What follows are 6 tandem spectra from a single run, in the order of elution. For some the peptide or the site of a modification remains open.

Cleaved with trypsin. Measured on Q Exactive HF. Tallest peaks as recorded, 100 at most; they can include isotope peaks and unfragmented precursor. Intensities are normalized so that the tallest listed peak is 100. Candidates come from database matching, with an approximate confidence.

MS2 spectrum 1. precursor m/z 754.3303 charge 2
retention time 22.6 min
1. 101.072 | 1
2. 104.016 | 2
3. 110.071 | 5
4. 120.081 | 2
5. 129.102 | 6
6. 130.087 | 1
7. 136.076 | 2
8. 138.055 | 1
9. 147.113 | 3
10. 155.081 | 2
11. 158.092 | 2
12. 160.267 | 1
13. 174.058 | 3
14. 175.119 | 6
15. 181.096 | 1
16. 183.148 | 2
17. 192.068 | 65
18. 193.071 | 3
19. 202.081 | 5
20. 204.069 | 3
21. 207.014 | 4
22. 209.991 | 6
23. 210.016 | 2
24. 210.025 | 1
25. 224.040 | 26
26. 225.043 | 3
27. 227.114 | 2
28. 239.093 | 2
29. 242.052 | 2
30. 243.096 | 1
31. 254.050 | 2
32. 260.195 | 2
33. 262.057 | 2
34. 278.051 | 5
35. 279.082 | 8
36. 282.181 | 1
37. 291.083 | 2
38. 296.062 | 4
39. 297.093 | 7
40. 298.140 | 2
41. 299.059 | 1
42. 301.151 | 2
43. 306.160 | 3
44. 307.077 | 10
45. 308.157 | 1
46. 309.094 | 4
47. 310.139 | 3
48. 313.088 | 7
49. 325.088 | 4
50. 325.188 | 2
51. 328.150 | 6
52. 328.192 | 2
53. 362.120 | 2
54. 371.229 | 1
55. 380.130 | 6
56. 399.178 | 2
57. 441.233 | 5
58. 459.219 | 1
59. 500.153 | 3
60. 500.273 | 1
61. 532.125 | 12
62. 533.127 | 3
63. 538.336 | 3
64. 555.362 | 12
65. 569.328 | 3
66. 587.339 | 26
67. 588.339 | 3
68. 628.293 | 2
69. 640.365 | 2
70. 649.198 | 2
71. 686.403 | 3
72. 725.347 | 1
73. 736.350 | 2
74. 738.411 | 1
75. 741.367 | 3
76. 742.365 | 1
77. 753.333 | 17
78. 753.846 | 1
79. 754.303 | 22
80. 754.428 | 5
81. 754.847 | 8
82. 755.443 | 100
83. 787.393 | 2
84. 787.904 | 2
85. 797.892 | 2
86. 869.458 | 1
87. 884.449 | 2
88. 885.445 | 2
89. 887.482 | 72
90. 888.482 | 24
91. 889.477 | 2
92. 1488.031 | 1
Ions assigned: no ion series assigned
Possible identities: unidentified

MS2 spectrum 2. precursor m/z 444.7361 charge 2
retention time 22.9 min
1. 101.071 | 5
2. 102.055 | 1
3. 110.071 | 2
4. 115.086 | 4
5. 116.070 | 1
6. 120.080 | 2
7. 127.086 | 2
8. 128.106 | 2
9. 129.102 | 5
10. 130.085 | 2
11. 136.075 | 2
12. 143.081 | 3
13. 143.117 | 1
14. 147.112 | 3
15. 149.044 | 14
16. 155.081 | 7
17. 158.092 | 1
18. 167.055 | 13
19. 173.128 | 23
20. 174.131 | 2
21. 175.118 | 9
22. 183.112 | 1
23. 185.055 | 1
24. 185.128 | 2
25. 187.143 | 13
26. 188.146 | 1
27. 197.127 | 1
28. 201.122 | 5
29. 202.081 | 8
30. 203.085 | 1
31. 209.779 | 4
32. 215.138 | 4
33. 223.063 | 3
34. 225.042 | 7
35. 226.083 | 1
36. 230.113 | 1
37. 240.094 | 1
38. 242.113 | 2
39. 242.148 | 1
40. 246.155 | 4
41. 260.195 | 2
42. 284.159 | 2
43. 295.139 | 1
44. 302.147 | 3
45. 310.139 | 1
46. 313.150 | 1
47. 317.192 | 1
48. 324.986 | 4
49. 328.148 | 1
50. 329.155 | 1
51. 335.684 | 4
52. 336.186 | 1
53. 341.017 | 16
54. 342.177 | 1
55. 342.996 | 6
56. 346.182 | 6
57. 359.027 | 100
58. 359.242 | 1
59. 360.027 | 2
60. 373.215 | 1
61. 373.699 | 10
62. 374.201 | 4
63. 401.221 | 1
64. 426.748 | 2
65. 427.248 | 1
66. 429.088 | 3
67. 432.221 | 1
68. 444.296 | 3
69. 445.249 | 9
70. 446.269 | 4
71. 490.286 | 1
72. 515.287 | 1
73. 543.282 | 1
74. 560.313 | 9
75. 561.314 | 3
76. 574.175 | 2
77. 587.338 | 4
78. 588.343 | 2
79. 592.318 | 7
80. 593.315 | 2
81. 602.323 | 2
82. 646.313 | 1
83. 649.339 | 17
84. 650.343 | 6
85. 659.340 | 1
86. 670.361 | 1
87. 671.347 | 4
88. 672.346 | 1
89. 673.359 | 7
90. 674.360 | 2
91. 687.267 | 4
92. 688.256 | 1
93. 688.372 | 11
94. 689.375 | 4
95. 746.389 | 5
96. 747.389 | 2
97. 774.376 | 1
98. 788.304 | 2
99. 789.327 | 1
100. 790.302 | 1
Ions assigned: 115.086 a2, 120.080 imm. F, 143.081 b2, 158.092 y1-NH3, 175.118 y1, 346.182 y3, 373.699 y7²⁺, 374.201 y7²⁺ isotope, 592.318 y5, 649.339 y6, 650.343 y6 isotope, 746.389 y7, 747.389 y7 isotope
Possible identities:
* AAPGFVGNR | more likely than not
Likely also present: LDNLDAAR, 2+, precursor 444.23. Ions: 246.155 y2, 317.192 y3, 432.221 y4, 659.340 y6, 774.376 y7

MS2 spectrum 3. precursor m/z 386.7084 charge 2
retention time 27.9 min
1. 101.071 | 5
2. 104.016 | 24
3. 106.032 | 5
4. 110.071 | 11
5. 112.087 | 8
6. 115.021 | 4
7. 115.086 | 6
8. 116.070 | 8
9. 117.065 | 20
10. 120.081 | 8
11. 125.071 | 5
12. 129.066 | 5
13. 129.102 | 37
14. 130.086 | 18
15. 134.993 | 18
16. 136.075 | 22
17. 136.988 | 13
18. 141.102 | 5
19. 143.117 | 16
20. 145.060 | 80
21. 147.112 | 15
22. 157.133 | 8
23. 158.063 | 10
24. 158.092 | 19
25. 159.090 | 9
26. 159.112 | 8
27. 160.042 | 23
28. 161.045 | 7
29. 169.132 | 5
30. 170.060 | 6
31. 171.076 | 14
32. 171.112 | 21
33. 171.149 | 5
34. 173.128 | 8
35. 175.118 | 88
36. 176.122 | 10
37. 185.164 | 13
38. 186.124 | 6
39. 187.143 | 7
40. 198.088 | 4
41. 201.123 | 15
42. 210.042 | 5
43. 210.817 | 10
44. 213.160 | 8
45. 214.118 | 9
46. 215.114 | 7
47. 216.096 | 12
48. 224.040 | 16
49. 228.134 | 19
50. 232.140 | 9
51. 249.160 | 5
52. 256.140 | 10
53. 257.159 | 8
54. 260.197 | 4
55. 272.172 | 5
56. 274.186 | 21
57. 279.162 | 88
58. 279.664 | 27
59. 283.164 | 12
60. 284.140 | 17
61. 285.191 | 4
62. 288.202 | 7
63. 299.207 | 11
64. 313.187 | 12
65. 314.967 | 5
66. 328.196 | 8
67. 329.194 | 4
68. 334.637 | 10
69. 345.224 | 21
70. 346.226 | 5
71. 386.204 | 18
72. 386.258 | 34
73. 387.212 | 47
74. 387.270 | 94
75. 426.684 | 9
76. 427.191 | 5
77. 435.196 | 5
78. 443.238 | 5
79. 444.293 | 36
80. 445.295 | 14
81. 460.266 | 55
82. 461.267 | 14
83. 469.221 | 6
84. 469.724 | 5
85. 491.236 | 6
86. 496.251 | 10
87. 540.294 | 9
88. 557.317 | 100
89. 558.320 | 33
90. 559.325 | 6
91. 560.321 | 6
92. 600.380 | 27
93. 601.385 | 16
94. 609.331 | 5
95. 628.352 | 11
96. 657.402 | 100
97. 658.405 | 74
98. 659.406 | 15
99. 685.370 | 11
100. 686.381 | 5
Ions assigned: 112.087 imm. R-NH3, 117.065 a2, 145.060 b2, 158.092 y1-NH3, 159.090 imm. W, 175.118 y1, 176.122 y1 isotope, 198.088 b3-H2O, 216.096 b3, 257.159 y2-NH3, 274.186 y2, 279.162 y4²⁺, 279.664 y4²⁺ isotope, 443.238 y3-NH3, 460.266 y3, 461.267 y3 isotope, 540.294 y4-NH3, 557.317 y4, 558.320 y4 isotope, 559.325 y4 2nd isotope, 628.352 y5, 685.370 y6
Possible identities:
* SGAPWVR | highly likely
Elemental formula: C35H53N11O9
Residues whose order the peaks leave open: none

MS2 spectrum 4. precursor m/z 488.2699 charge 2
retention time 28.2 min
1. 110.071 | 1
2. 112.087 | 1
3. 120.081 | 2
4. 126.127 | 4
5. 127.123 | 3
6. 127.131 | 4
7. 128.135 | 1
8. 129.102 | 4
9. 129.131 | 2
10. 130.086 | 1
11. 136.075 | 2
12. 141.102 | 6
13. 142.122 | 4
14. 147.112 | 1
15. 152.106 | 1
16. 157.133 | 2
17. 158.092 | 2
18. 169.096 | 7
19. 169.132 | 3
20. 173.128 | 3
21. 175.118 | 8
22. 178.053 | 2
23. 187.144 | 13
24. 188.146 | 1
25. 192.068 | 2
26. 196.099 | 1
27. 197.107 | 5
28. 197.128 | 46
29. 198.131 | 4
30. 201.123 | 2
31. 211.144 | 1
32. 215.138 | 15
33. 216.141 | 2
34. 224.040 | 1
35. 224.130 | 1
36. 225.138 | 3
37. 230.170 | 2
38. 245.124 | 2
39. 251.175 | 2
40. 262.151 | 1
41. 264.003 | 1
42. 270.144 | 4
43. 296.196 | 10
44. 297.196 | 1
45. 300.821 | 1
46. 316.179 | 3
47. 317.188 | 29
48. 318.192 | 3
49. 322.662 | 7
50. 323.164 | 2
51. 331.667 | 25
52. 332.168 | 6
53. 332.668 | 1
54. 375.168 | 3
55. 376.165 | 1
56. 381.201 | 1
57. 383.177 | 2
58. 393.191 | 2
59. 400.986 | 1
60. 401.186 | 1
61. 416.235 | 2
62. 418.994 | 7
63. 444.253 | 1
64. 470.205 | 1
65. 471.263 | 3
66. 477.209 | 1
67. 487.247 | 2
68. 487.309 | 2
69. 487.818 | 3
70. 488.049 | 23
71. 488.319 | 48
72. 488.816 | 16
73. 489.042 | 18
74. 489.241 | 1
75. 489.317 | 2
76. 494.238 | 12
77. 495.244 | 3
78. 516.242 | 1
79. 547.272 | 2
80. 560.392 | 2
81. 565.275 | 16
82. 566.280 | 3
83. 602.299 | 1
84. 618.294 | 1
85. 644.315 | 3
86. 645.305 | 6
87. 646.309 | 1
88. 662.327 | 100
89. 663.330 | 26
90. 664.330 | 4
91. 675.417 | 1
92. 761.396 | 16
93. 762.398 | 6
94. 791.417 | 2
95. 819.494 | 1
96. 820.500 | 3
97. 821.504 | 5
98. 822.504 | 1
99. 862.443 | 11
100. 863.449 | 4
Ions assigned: 112.087 imm. R-NH3, 141.102 PA-CO internal, 158.092 y1-NH3, 169.096 PA internal, 173.128 TV-CO internal, 175.118 y1, 187.144 a2, 188.146 a2 isotope, 197.128 b2-H2O, 198.131 b2-H2O isotope, 201.123 TV internal, 215.138 b2, 216.141 b2 isotope, 245.124 y2-NH3, 262.151 y2, 270.144 PAT internal, 296.196 b3-H2O, 322.662 y6-H2O²⁺, 323.164 y6-H2O²⁺ isotope, 331.667 y6²⁺, 332.168 y6²⁺ isotope, 332.668 y6²⁺ 2nd isotope, 376.165 y3-NH3, 381.201 y7²⁺, 393.191 y3, 401.186 PATM internal, 477.209 y4-NH3, 494.238 y4, 495.244 y4 isotope, 565.275 y5, 566.280 y5 isotope, 644.315 y6-H2O, 645.305 y6-NH3, 646.309 y6-NH3 isotope, 662.327 y6, 663.330 y6 isotope, 664.330 y6 2nd isotope, 761.396 y7, 762.398 y7 isotope, 862.443 y8, 863.449 y8 isotope
Possible identities:
* ITVPATMSR | almost certain
Elemental formula: C41H74N12O13S
Residues whose order the peaks leave open: none

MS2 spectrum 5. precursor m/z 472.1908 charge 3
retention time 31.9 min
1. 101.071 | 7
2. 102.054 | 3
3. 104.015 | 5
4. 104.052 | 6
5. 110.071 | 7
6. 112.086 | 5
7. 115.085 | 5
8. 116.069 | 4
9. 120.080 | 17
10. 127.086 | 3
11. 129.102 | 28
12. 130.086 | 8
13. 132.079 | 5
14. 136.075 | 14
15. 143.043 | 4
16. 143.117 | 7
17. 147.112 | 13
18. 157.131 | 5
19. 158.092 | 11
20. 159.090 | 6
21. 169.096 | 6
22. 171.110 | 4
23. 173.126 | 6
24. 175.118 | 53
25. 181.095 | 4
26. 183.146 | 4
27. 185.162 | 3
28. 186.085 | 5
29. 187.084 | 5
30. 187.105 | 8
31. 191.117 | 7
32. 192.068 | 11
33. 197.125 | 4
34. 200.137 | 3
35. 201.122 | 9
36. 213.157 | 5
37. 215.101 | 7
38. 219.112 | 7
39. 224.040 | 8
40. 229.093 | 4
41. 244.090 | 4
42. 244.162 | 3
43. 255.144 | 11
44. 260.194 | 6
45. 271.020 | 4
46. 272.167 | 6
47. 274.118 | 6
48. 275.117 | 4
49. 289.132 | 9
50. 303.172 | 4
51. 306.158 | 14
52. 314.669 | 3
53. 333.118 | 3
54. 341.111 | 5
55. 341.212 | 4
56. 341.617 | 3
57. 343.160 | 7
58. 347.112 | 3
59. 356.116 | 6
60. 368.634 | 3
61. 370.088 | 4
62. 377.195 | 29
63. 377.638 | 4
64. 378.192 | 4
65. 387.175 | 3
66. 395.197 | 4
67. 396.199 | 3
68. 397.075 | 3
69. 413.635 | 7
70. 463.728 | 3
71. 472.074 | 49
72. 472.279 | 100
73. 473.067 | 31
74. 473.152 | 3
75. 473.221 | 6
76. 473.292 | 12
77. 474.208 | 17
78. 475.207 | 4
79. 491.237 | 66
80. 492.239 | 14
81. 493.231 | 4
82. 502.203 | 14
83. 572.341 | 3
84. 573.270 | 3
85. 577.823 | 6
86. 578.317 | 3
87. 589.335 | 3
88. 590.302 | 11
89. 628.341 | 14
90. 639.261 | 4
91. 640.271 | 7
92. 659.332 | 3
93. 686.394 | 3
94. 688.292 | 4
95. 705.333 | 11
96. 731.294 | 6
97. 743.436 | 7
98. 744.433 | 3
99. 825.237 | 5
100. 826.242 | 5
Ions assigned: no ion series assigned
Possible identities: no peptide assigned

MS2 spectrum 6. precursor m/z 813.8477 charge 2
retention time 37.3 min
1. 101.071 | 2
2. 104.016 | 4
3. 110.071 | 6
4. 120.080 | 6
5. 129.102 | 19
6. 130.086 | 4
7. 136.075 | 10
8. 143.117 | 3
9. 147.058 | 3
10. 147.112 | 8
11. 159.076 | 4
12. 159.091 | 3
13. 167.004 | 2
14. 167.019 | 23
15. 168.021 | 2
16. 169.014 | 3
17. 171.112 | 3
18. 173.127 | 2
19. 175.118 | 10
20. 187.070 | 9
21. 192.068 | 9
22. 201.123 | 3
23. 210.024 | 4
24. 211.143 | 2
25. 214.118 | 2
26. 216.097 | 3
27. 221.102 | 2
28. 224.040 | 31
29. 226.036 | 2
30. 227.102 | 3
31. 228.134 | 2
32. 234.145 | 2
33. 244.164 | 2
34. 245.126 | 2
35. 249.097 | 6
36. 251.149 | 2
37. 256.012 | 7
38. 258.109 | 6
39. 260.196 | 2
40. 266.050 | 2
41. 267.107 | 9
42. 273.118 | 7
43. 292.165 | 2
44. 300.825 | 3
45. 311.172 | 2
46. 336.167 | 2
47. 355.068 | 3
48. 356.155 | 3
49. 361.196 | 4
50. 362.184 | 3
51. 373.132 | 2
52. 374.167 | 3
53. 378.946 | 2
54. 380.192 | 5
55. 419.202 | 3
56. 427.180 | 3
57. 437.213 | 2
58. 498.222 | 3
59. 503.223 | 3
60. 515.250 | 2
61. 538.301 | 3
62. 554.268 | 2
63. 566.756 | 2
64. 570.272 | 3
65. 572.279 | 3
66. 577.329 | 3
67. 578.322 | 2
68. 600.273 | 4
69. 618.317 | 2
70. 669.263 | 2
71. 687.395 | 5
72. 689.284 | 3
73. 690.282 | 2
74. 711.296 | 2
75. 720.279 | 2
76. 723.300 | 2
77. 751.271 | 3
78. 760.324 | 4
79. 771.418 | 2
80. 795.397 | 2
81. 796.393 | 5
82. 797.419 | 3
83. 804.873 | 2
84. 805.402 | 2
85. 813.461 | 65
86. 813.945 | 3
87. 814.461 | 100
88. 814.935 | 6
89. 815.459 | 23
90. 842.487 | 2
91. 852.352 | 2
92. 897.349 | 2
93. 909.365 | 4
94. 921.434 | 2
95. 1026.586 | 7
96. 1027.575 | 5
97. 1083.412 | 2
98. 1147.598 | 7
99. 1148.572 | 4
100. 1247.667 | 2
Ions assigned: no ion series assigned
Possible identities: unknown